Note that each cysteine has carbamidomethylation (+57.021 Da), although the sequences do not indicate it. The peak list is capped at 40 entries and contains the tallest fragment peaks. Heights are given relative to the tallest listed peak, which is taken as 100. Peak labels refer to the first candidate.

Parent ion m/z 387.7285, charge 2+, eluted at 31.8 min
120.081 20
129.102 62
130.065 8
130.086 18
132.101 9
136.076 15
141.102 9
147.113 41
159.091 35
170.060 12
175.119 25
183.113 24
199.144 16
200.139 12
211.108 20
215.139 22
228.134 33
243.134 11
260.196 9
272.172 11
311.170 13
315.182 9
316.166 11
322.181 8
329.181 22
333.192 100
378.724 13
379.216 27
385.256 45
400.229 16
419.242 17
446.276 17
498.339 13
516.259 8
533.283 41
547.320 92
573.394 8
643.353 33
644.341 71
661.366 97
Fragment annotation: 147.113 y1 +K, 333.192 y2 +W, 446.276 y3 +I, 547.320 y4 +T, 661.366 y5 +N, 228.134 b2 +LN, 329.181 b3 +T, 129.102 y1-H2O, 130.086 y1-NH3, 315.182 y2-H2O, 316.166 y2-NH3, 643.353 y5-H2O, 644.341 y5-NH3, 322.181 y5-H2O++, 211.108 b2-NH3, 311.170 b3-H2O, 200.139 a2, 378.724 parent-H2O++, 379.216 parent-NH3++, 215.139 int TI, 159.091 Imm-W
Best candidate: LNTIWK
Assignment confidence: 99%
Modifications: none; Precursor mass error: -1.5 ppm; Intensity explained: 70%; Backbone bonds with an ion: 5 of 5

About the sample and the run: The sample: run type: standard. How were the ions fragmented? By HCD. Sample: chemically synthesised peptides.